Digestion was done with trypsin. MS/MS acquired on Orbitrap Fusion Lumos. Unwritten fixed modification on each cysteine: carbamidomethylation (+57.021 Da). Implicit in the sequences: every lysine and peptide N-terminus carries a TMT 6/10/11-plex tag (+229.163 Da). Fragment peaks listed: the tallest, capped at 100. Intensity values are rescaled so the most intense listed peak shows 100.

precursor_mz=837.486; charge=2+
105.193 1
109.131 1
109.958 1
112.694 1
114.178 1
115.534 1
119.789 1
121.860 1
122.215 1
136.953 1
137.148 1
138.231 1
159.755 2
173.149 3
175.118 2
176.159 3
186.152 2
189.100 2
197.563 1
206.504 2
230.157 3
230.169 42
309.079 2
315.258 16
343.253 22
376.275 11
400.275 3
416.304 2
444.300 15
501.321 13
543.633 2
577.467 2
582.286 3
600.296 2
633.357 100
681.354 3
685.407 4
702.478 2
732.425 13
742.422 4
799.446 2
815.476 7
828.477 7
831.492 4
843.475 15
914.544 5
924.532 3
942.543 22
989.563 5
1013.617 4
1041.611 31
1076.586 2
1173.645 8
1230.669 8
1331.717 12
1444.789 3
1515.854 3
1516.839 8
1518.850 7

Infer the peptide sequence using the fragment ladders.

The uncharged mass of the precursor at m/z 837.486 (2+) is 1672.957 Da.

y ladder, read from the C-terminal end, beginning with water plus a proton (19.018):
y1 376.275: +357.257 = K(+229.16)
y3 633.357: +257.082 = maybe C(+57.02) + P, or E + Q; order not shown
y4 732.425: +99.068 = V
y5 831.492: +99.067 = V
y7 989.563: +158.071 = maybe A + S, or G + T; order not shown
y8 1076.586: +87.023 = S
y9 1173.645: +97.059 = P
y10 1230.669: +57.024 = G
y11 1331.717: +101.048 = T
Remaining mass between the last y ion and MH+: 342.25 = L/I with the terminal +229.16

The b ions, taken from the N-terminus, build up from a proton (1.007):
b1 343.253: +342.246 = L/I with the terminal +229.16
b2 444.300: +101.047 = T
b3 501.321: +57.021 = G
b5 685.407: +184.086 = maybe P + S; order not shown
b6 742.422: +57.015 = G
b7 843.475: +101.053 = T
b8 942.543: +99.068 = V
b9 1041.611: +99.068 = V
Last b ion to MH+ minus water: 614.34 = residues left unassigned

So far the sequence reads LTGPSGTVV[gap 257.082]K, with masses in place of the unread parts. L = Leu or Ile.

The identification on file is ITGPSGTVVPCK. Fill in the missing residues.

PC[Carbamidomethyl] weighs 257.083, for the gap of 257.082.
Peptide mass: 1672.959 Da (calculated).

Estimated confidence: 0.99
Peak assignments:
y1	376.275
y3	633.357
y4	732.425
y5	831.492
y7	989.563
y8	1076.586
y9	1173.645
y10	1230.669
y11	1331.717
b1	343.253
b2	444.300
b3	501.321
b5	685.407
b6	742.422
b7	843.475
b8	942.543
b9	1041.611
b8-H2O	924.532
a1	315.258
a2	416.304
a7	815.476
a8	914.544
a9	1013.617
precursor-H2O++	828.477
intact tag	230.169